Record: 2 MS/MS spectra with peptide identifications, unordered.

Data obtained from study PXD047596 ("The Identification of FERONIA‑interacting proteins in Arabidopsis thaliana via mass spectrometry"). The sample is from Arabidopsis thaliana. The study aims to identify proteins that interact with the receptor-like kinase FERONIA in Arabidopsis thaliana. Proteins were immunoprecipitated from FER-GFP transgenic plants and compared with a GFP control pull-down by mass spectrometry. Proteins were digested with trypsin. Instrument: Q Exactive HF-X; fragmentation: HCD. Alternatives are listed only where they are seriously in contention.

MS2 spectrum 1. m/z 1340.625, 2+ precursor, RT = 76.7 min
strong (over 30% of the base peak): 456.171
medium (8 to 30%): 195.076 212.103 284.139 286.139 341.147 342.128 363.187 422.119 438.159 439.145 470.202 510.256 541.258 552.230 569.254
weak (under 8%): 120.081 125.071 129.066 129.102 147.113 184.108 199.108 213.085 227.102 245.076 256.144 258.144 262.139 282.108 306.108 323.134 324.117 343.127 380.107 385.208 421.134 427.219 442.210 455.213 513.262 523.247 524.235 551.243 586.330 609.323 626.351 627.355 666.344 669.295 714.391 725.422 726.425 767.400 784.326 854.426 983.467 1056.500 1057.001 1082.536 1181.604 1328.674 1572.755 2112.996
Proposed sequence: NPEDIPWGEAGADFVVESTGVFTDK
Probability correct: 0.99
Not ruled out: none
Chemical formula: C120H174N28O42
Annotation: 120.081 is imm. F; 129.066 is internal-AG; 129.102 is y1-H2O; 147.113 is y1; 184.108 is a2; 195.076 is b2-NH3; 199.108 is internal-PE-CO; 212.103 is b2; 227.102 is internal-PE; 245.076 is internal-ED; 256.144 is internal-PW-CO; 258.144 is internal-TGV; 262.139 is y2; 284.139 is internal-PW; 323.134 is b3-H2O; 324.117 is b3-NH3; 341.147 is b3; 342.128 is internal-PED; 363.187 is y3; 438.159 is b4-H2O; 439.145 is b4-NH3; 455.213 is internal-PEDI; 456.171 is b4; 470.202 is internal-PWGE; 510.256 is y4; 541.258 is a5; 551.243 is b5-H2O; 552.230 is b5-NH3; 569.254 is b5; 609.323 is y5; 666.344 is y6; 767.400 is y7; 854.426 is y8; 983.467 is y9; 1056.500 is y20++; 1057.001 is y20++ M+1; 1082.536 is y10; 1181.604 is y11; 1328.674 is y12

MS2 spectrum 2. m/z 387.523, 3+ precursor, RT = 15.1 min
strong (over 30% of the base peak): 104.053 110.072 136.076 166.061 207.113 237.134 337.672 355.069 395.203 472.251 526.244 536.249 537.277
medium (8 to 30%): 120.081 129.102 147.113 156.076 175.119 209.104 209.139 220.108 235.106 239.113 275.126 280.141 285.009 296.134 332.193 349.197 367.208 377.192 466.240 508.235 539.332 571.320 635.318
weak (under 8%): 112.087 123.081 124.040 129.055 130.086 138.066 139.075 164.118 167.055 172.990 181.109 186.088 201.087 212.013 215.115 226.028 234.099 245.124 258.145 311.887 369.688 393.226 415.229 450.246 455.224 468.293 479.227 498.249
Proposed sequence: HTGVMVGM(+15.99)GQK
Probability correct: 0.99
Not ruled out: none
Chemical formula: C47H81N15O15S2
Annotation: 104.053 is imm. M; 110.072 is imm. H; 129.102 is y1-H2O; 130.086 is y1-NH3; 147.113 is y1; 239.113 is b2; 258.145 is y2-NH3; 296.134 is b3; 332.193 is y3; 367.208 is a4; 377.192 is b4-H2O; 395.203 is b4; 415.229 is y4-CH4SO; 472.251 is y5-CH4SO; 479.227 is y4; 498.249 is a5; 508.235 is b5-H2O; 526.244 is b5; 536.249 is y5; 571.320 is y6-CH4SO; 635.318 is y6